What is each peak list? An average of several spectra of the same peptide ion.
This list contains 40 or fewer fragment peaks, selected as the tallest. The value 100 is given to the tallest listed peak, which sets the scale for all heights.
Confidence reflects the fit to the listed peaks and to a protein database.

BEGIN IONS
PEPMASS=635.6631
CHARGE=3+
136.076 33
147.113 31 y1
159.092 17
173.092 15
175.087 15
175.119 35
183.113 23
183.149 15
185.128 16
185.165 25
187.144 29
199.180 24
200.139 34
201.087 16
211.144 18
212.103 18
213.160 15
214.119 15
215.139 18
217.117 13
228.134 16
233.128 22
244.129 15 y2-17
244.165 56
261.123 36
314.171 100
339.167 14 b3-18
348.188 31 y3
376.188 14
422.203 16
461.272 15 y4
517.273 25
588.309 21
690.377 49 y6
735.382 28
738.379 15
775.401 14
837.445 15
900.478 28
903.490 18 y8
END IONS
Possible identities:
  EVQTLSAAMANVTQISNK: probable
Molecular formula: C79H137N23O29S
Theoretical neutral mass: 1903.9673 Da
Explained intensity: 18%
Bonds covered: 5 of 17
Protein: Flagellar motor switch protein FliG (fliG, P0ABZ1)
Organism: Escherichia coli
Order not fixed by the main ion series: E1-A10, N11-V12, T13-Q14, S16-N17

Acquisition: The sample material stems from Escherichia coli. The data were collected using HCD fragmentation.